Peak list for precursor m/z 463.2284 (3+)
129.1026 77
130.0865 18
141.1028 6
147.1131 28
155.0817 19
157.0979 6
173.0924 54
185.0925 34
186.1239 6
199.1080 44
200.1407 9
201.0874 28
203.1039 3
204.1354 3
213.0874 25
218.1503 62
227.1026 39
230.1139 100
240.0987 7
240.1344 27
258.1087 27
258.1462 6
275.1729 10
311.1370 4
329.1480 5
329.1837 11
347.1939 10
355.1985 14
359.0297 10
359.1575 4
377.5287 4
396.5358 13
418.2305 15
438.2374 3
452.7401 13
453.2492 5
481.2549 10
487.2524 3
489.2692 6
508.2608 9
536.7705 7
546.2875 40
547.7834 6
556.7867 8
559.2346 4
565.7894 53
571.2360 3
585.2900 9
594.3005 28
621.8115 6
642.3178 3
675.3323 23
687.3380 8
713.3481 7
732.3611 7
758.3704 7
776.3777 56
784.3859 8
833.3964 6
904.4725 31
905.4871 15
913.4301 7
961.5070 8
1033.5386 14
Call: [Carbamidomethyl]-AEPEKTEGAAEAK [favoured, 70%]
What each peak is: 230.1139 is a2; 129.1026 is y1-H2O; 218.1503 is y2; 776.3777 is y8; 173.0924 is int(AE-CO); 565.7894 is y11++; 199.1080 is int(EP-CO); 546.2875 is y6; 227.1026 is int(EP); 904.4725 is y9; 147.1131 is y1; 201.0874 is int(AE); 240.1344 is int(EK-H2O); 258.1087 is b2; 675.3323 is y7; 130.0865 is y1-NH3; 418.2305 is y4; 355.1985 is int(PEK); 452.7401 is y9++; 329.1837 is y3-H2O; 347.1939 is y3; 200.1407 is y2-H2O; 508.2608 is y10-H2O++; 585.2900 is int(PEKTE); 556.7867 is y11-H2O++; 758.3704 is y8-H2O; 713.3481 is b6; 240.0987 is b2-H2O; 489.2692 is y5; 258.1462 is int(EK); 329.1480 is int(EGAA); 377.5287 is y11+++; 359.1575 is int(TEGA)

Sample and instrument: The sample derives from Homo sapiens. Sample conditions: material: lens fiber cells; extract: urea-insoluble fraction. The digesting enzyme was trypsin. For these measurements the instrument was Q Exactive and fragmentation was done by HCD.